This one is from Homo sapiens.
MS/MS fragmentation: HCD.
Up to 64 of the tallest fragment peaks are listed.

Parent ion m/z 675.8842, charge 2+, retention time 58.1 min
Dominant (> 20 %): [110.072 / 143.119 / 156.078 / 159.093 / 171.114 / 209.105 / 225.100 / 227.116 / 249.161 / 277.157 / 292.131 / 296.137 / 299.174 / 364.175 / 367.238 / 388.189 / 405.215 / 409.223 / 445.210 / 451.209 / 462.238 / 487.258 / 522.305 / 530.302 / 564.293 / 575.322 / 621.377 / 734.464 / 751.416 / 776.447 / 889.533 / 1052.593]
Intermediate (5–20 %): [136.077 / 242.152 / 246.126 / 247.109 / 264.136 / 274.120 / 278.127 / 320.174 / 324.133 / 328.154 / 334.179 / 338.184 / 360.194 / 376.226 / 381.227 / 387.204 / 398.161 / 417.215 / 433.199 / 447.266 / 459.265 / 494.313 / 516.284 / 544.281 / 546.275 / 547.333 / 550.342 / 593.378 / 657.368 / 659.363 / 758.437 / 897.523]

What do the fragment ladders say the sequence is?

Precursor (2+) at m/z 675.8842: neutral mass 1349.754 Da.

Take water plus a proton (19.018) as the start and read the y series from the C-terminus:
y1 156.078: +137.060 = H
y2 227.116: +71.038 = A
y3 364.175: +137.059 = H
y4 451.209: +87.034 = S
y5 564.293: +113.084 = L/I
y7 776.447: +212.154 = possibly L/I + V
y8 889.533: +113.086 = L/I
y9 1052.593: +163.060 = Y
From the last y ion up to MH+: 298.17 = an open gap

The b series is read from the N-terminus and starts from a proton (1.007):
b2 171.114: +170.107 = possibly A + V, or G + L/I
b3 299.174: +128.060 = Q
b4 462.238: +163.064 = Y
b5 575.322: +113.084 = L/I

So far the sequence reads (170.107 Da)QYL(212.154 Da)LSHAH, with masses in place of the unread parts. I and L are not distinguished.

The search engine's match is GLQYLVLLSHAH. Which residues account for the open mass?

170.107: GL, 170.106 by calculation
212.154: VL, 212.152 by calculation
Whole peptide: calculated 1349.746 Da, measured 1349.754.

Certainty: 0.99
Annotated peaks: y7 776.447, a2 143.119, b3 299.174, y4 451.209, y1 156.078, y5 564.293, b2 171.114, y2 227.116, y2-H2O 209.105, internal SHA 296.137, y8 889.533, y3 364.175, H immonium 110.072, internal LSHA 409.223, y9 1052.593, b4 462.238, internal SH 225.100, b4-NH3 445.210, internal YL 277.157, internal QY 292.131, internal LQY 405.215, b5 575.322, internal YL-CO 249.161, internal QY-CO 264.136, internal LSH 338.184, Y immonium 136.077, internal SHA-H2O 278.127, y7-H2O 758.437, y6-H2O 659.363, internal LSH-H2O 320.174, y4-H2O 433.199, internal YLV 376.226, internal LQ 242.152, b6-NH3 657.368